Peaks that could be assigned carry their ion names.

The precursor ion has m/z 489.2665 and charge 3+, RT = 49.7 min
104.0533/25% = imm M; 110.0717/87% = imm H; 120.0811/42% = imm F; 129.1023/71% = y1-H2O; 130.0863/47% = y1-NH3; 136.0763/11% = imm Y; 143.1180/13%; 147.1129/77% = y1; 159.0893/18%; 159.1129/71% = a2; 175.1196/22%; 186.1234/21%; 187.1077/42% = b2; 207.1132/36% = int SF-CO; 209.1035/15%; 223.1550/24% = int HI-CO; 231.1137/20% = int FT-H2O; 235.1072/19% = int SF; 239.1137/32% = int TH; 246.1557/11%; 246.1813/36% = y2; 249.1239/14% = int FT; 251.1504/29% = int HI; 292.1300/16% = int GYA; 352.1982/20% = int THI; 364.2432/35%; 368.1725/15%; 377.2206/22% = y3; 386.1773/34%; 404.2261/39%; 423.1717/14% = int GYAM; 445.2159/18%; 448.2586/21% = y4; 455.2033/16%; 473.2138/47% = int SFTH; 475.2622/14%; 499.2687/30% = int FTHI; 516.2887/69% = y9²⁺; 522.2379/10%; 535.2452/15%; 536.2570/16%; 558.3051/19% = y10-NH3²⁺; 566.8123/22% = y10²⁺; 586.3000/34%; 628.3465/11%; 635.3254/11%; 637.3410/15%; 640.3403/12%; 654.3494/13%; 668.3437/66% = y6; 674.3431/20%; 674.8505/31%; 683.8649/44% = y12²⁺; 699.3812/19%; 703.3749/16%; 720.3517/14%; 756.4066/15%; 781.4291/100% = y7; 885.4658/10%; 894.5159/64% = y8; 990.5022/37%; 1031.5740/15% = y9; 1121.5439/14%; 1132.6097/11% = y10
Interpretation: VSFTHIIGYAMVK, probability 0.99
Modifications: none
Elemental formula: C69H108N16O17S
Monoisotopic mass: 1464.7799 Da
Precursor error: -1.5 ppm
Intensity explained: 68%
Cleavages seen: 11 of 12
Observed mass: 1464.778 Da
Residues whose order the peaks leave open: G8-Y9

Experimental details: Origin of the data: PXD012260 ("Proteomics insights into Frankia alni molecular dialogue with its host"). In terms of species, the sample is from Frankia alni ACN14a. Experimental condition: strain: ACN14a. The protein sample was treated with trypsin for digestion. Tandem mass spectra were obtained on Q Exactive.